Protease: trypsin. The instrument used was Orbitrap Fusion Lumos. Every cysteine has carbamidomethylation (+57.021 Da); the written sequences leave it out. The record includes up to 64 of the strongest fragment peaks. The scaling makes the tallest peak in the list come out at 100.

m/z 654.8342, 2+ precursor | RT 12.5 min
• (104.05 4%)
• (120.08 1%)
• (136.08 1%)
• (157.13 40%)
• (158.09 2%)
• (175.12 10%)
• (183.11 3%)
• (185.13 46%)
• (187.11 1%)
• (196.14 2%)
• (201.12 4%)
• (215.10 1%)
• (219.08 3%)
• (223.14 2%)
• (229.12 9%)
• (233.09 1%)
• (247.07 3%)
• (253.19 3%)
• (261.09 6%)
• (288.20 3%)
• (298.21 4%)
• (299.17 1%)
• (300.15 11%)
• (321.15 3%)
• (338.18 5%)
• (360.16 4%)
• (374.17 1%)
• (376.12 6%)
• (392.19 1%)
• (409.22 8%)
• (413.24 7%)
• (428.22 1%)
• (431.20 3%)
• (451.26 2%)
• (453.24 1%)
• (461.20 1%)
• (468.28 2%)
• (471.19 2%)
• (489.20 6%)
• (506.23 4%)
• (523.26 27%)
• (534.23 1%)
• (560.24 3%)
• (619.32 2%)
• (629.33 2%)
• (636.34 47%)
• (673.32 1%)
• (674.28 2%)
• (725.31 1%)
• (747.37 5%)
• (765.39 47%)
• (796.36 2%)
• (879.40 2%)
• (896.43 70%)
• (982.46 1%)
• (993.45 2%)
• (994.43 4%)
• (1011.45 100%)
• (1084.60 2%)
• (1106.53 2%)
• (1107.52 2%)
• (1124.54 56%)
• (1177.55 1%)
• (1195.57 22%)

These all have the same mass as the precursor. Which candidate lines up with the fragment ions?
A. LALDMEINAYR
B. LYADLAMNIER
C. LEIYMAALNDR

A. How many b and y ions does each candidate match? 15 for A, 2 for B and 2 for C.

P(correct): 0.99
Peak assignments: 175.12 = y1; 338.18 = y2; 409.22 = y3; 523.26 = y4; 636.34 = y5; 765.39 = y6; 896.43 = y7; 1011.45 = y8; 506.23 = y8 2+; 1124.54 = y9; 1195.57 = y10; 185.13 = b2; 298.21 = b3; 413.24 = b4; 673.32 = b6; 158.09 = y1-NH3; 321.15 = y2-NH3; 392.19 = y3-NH3; 619.32 = y5-NH3; 747.37 = y6-H2O; 879.40 = y7-NH3; 993.45 = y8-H2O; 994.43 = y8-NH3; 1106.53 = y9-H2O; 1107.52 = y9-NH3; 1177.55 = y10-H2O; 157.13 = a2; 201.12 = internal-LD-CO; 219.08 = internal-DM-CO; 229.12 = internal-LD; 233.09 = internal-ME-CO; 247.07 = internal-DM; 261.09 = internal-ME; 299.17 = internal-INA; 300.15 = internal-ALD; 360.16 = internal-LDM; 374.17 = internal-MEI; 376.12 = internal-DME; 428.22 = internal-EINA; 431.20 = internal-ALDM; 489.20 = internal-LDME; 104.05 = immonium M; 136.08 = immonium Y